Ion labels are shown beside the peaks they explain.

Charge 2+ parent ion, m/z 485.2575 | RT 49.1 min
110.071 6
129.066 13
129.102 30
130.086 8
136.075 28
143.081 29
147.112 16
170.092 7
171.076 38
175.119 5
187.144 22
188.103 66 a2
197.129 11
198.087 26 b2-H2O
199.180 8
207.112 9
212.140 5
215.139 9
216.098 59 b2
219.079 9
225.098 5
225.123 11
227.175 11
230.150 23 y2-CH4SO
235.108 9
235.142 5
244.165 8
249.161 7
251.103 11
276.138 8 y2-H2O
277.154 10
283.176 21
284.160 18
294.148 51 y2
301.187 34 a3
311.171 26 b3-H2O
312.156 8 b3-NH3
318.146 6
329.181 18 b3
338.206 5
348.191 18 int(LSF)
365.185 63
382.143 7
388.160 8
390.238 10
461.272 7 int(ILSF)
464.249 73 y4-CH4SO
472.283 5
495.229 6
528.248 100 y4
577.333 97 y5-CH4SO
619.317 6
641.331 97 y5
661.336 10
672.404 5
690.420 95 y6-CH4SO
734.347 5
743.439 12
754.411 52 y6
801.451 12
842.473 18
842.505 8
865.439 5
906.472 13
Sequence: TNILSFKM[+15.9949], 0.98
PTMs: oxidation on M8; Monoisotopic mass: 968.5001 Da; Error: +0.4 ppm; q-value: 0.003; Observed mass: 968.500 Da

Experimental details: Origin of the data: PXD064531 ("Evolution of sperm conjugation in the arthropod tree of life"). Digestion enzyme: trypsin. Acquisition instrument: Orbitrap Fusion Lumos.